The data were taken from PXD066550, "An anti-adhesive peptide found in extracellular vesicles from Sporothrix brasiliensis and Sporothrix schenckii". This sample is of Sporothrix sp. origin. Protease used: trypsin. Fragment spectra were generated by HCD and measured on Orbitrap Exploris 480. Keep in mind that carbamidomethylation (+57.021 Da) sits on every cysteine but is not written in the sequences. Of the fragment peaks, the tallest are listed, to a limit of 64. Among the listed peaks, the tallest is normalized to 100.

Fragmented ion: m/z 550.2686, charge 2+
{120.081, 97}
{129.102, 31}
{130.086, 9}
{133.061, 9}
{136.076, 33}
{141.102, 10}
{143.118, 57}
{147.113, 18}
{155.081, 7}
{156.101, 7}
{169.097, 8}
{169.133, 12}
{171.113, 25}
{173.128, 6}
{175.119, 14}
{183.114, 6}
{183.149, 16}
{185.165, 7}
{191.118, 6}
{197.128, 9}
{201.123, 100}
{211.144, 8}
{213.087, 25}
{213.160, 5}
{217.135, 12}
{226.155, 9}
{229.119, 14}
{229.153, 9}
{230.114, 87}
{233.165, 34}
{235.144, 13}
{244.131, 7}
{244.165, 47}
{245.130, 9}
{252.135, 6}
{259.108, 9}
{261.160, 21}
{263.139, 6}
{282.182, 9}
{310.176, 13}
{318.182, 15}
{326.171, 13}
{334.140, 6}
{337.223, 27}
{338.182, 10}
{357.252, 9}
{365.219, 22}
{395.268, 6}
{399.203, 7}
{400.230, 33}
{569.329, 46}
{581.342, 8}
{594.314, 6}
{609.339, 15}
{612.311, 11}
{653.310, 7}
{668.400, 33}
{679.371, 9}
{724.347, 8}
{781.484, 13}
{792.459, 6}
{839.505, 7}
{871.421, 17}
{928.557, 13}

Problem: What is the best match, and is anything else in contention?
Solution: DIFADLDYK
ID confidence: 99%
Runners-up: none

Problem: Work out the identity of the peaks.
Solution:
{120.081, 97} imm(F)
{129.102, 31} y1-H2O
{130.086, 9} y1-NH3
{133.061, 9} ?
{136.076, 33} imm(Y)
{141.102, 10} ?
{143.118, 57} ?
{147.113, 18} y1
{155.081, 7} ?
{156.101, 7} ?
{169.097, 8} ?
{169.133, 12} ?
{171.113, 25} ?
{173.128, 6} ?
{175.119, 14} ?
{183.114, 6} ?
{183.149, 16} ?
{185.165, 7} ?
{191.118, 6} ?
{197.128, 9} ?
{201.123, 100} a2
{211.144, 8} ?
{213.087, 25} ?
{213.160, 5} ?
{217.135, 12} ?
{226.155, 9} ?
{229.119, 14} b2
{229.153, 9} ?
{230.114, 87} ?
{233.165, 34} ?
{235.144, 13} ?
{244.131, 7} ?
{244.165, 47} ?
{245.130, 9} ?
{252.135, 6} ?
{259.108, 9} ?
{261.160, 21} ?
{263.139, 6} ?
{282.182, 9} ?
{310.176, 13} y2
{318.182, 15} ?
{326.171, 13} ?
{334.140, 6} FAD internal
{337.223, 27} ?
{338.182, 10} ?
{357.252, 9} ?
{365.219, 22} ?
{395.268, 6} ?
{399.203, 7} ?
{400.230, 33} ?
{569.329, 46} ?
{581.342, 8} ?
{594.314, 6} ?
{609.339, 15} ?
{612.311, 11} ?
{653.310, 7} y5
{668.400, 33} ?
{679.371, 9} ?
{724.347, 8} y6
{781.484, 13} ?
{792.459, 6} ?
{839.505, 7} ?
{871.421, 17} y7
{928.557, 13} ?
Probably co-isolated: AVFIVPDLPK, 2+, precursor 549.83. Ions: b2 at 171.113, y2 at 244.165, b3 at 318.182, y3 at 357.252, y5 at 569.329, y6 at 668.400, y7 at 781.484, y8 at 928.557